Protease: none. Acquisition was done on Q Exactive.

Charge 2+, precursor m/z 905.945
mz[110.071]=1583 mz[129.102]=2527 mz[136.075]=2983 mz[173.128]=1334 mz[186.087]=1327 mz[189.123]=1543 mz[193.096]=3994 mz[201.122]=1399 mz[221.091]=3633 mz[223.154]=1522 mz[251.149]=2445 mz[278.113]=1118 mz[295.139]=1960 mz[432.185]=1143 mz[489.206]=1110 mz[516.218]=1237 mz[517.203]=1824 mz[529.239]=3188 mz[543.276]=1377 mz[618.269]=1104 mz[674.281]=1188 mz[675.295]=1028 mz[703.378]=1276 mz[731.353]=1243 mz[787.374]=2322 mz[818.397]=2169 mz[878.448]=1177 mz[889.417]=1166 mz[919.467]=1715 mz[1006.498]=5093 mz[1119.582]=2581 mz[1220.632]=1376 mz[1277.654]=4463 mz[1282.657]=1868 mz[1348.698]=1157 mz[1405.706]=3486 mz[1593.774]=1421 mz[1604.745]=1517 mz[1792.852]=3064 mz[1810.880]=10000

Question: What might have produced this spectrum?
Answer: GYGQGAGTLSTDKGESLGI
Match confidence: very strong

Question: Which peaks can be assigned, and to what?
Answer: immonium Y (136.075) | internal LS-CO (173.128) | internal GQ (186.087) | y2 (189.123) | a2 (193.096) | internal LS (201.122) | b2 (221.091) | b3 (278.113) | b6-H2O (516.218) | b6-NH3 (517.203) | b8-H2O (674.281) | b9-H2O (787.374) | y9 (919.467) | y10 (1006.498) | y11 (1119.582) | y12 (1220.632) | y13 (1277.654) | y14 (1348.698) | y15 (1405.706) | b17-H2O (1604.745) | precursor (1810.880)

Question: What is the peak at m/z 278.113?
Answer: m/z 278.113 is due to b3, that is, the first 3 residues (GYG), charge 1+.

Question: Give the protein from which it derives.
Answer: Cysteine and glycine-rich protein 1 (Csrp1, P97315), residues 72 to 90.